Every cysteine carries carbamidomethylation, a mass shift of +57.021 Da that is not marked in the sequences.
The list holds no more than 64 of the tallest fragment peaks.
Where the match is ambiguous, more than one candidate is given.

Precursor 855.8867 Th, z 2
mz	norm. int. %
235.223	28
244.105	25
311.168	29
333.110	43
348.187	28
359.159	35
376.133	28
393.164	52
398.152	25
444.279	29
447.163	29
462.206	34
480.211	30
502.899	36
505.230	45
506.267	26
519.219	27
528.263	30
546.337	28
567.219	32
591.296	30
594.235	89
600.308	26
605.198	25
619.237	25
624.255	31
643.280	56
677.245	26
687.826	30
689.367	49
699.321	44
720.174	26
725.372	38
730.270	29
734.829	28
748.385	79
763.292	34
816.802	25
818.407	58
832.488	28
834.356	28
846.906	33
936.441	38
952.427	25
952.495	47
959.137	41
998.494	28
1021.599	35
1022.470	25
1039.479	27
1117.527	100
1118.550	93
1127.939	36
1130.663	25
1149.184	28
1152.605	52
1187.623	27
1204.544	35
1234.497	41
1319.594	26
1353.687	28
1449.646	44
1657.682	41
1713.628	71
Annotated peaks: 689.367 is y6; 818.407 is y7 +Q[Deamidated]; 1117.527 is y10 +PMA; 1204.544 is y11 +S; 1449.646 is y13 +MN; 393.164 is b3 +NFM; 594.235 is b5 +NS; 600.308 is y5-H2O; 244.105 is b2-H2O; 376.133 is b3-NH3
Possible sequences: {"NFMNSPMAQ[Deamidated]ADWVAK": 0.75}

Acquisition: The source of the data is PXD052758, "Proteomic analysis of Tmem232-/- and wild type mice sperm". The sample derives from Mus musculus. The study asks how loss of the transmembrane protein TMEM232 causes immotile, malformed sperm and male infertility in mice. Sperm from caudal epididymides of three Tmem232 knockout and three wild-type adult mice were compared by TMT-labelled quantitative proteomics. Experimental condition: material: sperm from caudal epididymis; time: 8 weeks old; multiplexed genotypes: Tmem232 knockout and wild type. The protein sample was treated with trypsin for digestion. Recorded on timsTOF Pro. Note that fragments of known charge are reported as if singly charged.